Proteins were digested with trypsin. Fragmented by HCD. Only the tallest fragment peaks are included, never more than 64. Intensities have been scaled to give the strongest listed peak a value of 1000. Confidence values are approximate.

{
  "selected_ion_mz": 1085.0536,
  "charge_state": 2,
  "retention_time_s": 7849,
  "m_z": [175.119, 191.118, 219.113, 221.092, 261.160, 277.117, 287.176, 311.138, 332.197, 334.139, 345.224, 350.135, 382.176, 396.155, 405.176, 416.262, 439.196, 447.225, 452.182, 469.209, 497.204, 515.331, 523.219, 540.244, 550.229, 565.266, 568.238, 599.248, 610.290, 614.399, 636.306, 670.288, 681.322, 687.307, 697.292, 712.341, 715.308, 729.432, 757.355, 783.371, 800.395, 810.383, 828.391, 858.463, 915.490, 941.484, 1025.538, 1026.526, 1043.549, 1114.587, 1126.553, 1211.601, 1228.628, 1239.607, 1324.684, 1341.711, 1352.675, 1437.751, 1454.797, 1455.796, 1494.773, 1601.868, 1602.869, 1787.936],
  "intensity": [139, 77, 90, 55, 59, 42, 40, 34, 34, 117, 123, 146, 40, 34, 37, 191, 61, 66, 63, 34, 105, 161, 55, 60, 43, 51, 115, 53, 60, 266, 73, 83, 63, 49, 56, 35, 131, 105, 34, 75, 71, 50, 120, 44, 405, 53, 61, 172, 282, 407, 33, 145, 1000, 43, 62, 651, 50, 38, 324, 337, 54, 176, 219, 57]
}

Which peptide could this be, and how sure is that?
* AFYGEFLINAQGEDVVAGIR (prob. 99%)

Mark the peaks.
175.119 y1, 345.224 y3, 416.262 y4, 515.331 y5, 614.399 y6, 729.432 y7, 858.463 y8, 915.490 y9, 1043.549 y10, 1114.587 y11, 1228.628 y12, 1341.711 y13, 1454.797 y14, 1601.868 y15, 1787.936 y17, 219.113 b2, 382.176 b3, 439.196 b4, 568.238 b5, 715.308 b6, 828.391 b7, 941.484 b8, 1126.553 b10, 1025.538 y10-H2O, 1026.526 y10-NH3, 1211.601 y12-NH3, 1324.684 y13-NH3, 550.229 b5-H2O, 697.292 b6-H2O, 810.383 b7-H2O, 191.118 a2, 540.244 a5, 800.395 a7, 221.092 internal YG, 261.160 internal FL, 277.117 internal EF, 311.138 internal FY, 334.139 internal GEF, 350.135 internal YGE, 447.225 internal GEFL, 497.204 internal FYGE, 1455.796 y14 isotope, 1602.869 y15 isotope

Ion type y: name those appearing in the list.
y1, y3, y4, y5, y6, y7, y8, y9, y10, y11, y12, y13, y14, y15 and y17.

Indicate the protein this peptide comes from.
Pyruvate, phosphate dikinase (AZI85_04020, A0A150WL83, Bdellovibrio bacteriovorus), residues 287 to 306 (not unique: other genes encoding it, 3).

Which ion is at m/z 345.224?
That peak, m/z 345.224, is y3: the last 3 residues (GIR), charge 1+.